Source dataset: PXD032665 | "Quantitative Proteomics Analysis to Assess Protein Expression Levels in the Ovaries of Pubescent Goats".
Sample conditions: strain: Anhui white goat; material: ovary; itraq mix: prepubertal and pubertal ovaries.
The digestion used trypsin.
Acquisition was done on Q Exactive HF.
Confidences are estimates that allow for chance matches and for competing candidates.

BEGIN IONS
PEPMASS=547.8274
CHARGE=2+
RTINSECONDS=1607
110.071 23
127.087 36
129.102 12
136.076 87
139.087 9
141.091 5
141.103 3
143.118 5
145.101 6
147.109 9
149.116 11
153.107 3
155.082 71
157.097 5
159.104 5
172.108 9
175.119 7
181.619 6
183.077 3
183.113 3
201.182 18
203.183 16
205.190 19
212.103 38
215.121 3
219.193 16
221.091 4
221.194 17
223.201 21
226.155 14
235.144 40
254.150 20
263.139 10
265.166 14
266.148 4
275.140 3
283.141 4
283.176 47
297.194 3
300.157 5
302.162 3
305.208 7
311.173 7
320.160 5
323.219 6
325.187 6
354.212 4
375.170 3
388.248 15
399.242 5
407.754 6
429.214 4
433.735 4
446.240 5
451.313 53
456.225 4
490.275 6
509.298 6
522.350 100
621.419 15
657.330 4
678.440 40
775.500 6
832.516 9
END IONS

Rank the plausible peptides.
1) VYGPGVAK[iTRAQ8plex] | very high

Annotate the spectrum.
[(451.313, "y1+"), (522.350, "y2+"), (621.419, "y3+"), (678.440, "y4+"), (775.500, "y5+"), (388.248, "y5++"), (832.516, "y6+"), (263.139, "b2+"), (320.160, "b3+"), (456.225, "b5-H2O+"), (235.144, "a2+"), (127.087, "int. GP-CO"), (129.102, "int. GV-CO"), (155.082, "int. GP"), (157.097, "int. GV"), (212.103, "int. GPG"), (221.091, "int. YG"), (254.150, "int. PGV"), (325.187, "int. PGVA"), (136.076, "imm(Y)"), (305.208, "whole tag")]

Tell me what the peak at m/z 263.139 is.
The ion b2+ gives the peak at m/z 263.139; it corresponds to the first 2 residues (VY), charge 1+.

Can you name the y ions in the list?
y1, y2, y3, y4, y5 and y6.

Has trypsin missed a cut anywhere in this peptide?
No.

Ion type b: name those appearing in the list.
b2 and b3.